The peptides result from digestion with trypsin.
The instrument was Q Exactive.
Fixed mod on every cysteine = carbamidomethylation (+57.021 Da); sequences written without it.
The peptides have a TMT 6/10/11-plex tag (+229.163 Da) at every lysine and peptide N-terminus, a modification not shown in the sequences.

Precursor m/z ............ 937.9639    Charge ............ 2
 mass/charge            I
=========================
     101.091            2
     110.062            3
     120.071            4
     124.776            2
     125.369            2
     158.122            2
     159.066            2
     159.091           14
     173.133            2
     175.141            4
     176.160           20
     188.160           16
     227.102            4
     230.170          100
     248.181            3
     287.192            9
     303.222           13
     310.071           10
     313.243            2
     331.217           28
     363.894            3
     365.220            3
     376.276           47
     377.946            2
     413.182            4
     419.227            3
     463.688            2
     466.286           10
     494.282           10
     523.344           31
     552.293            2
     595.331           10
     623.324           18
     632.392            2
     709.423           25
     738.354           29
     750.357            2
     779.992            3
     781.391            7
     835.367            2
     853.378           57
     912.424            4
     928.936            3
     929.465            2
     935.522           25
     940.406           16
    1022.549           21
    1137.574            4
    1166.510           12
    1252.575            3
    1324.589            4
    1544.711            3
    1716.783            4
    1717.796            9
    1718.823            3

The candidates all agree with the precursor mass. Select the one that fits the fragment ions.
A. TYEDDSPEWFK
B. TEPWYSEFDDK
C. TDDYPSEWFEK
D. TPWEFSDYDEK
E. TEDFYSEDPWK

The answer is A. Count of matched b and y ions: 14 for A, 3 for B, 3 for C, 3 for D and 3 for E.

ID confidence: 99%
Explained peaks: whole tag 230.170; b5 853.378; y1 376.276; y2 523.344; b4 738.354; b1 331.217; y5 935.522; y3 709.423; y6 1022.549; b3 623.324; b6 940.406; imm(W) 159.091; a1 303.222; b8 1166.510; b2 494.282; a2 466.286; a3 595.331; y7 1137.574; internal PEW 413.182; internal PE 227.102; y10 1544.711; b5-H2O 835.367